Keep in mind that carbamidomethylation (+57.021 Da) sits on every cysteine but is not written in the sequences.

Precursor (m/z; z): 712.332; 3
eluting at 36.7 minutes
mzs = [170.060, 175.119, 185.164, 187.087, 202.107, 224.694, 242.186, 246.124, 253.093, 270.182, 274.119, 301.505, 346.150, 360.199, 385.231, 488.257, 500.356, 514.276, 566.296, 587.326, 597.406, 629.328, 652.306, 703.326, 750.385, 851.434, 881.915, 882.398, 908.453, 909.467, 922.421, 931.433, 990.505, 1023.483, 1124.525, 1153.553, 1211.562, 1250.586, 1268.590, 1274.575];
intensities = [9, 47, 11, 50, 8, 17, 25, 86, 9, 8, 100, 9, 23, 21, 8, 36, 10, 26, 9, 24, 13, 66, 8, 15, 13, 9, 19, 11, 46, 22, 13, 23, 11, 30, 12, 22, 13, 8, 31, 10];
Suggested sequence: SWVIEDHGSTN[Deamidated]GTYVQGQR
Confidence in the match: 99%
Modifications: deamidation on N11
Calculated monoisotopic mass: 2133.9716 Da
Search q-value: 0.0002
From protein: FHA domain-containing protein (OGH68_07845, A0ABY6I339)
Precursor neutral mass: 2133.974 Da
Ions assigned:
175.119 y1
246.124 a2
253.093 DH internal
274.119 b2
360.199 y3
488.257 y4
587.326 y5
703.326 y13^2
750.385 y6
851.434 y7
908.453 y8
922.421 y17-18^2
931.433 y17^2
1023.483 y9
1124.525 y10
1211.562 y11
1250.586 y12-18
1268.590 y12

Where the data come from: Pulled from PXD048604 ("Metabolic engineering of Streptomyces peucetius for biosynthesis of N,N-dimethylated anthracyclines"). Sample: Streptomyces peucetius subsp. caesius. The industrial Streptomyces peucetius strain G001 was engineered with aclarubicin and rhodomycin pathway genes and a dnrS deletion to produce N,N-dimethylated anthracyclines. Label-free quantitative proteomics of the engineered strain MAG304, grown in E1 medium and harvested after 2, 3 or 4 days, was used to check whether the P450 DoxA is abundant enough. Digestion was done with trypsin. Tandem mass spectra were obtained on Q Exactive HF by means of HCD fragmentation.